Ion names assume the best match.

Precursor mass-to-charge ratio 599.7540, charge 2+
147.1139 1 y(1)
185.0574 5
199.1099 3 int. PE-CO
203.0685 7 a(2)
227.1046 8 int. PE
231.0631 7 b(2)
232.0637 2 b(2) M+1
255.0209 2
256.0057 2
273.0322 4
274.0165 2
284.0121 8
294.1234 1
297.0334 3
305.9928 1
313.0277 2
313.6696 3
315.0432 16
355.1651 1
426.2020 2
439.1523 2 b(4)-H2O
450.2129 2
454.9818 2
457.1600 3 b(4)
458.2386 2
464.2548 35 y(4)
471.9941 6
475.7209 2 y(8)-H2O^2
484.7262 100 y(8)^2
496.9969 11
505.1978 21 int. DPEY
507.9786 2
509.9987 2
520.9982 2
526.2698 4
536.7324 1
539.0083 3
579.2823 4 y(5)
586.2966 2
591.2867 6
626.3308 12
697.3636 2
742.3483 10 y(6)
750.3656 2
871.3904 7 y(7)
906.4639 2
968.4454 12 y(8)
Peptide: DDPEYDPGYK 0.99
Mass error: +9.0 ppm; Explained intensity: 66%; Bonds covered: 6 of 9; From protein: Zinc finger protein 428 (ZNF428, Q96B54); Protein positions: 57-66; Organism: Homo sapiens; Order not fixed by the main ion series: P7-Y9

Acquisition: The sample analysed here came from Homo sapiens. Fragmentation technique: HCD.